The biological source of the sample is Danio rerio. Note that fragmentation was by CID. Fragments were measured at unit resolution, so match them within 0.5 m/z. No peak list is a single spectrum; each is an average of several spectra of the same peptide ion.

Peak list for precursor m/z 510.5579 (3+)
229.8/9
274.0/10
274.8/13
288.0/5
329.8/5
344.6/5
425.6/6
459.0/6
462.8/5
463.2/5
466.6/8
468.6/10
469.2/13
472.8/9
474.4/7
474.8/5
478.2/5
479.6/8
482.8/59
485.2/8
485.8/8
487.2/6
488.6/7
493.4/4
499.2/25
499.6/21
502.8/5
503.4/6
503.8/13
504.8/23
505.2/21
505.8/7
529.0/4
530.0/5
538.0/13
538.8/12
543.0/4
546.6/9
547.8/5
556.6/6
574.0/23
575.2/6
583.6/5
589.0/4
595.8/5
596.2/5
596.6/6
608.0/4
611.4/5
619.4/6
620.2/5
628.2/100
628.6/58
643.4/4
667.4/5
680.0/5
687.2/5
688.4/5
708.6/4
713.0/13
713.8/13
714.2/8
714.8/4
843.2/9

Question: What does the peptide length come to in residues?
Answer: The peptide has 11 residues.

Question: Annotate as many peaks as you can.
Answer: y5^3+ or y3^2+ 229.8 | b2 274.8 | y6^2+ 425.6 | y3 459.0 | y7^2+ 482.8 | y8^2+ 546.6 | y4 574.0 | y9^2+ 628.2 | b5 680.0 | y5 687.2 | b6 843.2

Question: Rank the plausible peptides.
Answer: NC(cam)YQNYLDFHR 0.99

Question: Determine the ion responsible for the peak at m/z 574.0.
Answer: The ion y4 gives the peak at m/z 574.0; it corresponds to the last 4 residues (DFHR), charge 1+.

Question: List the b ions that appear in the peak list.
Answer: b2, b5 and b6.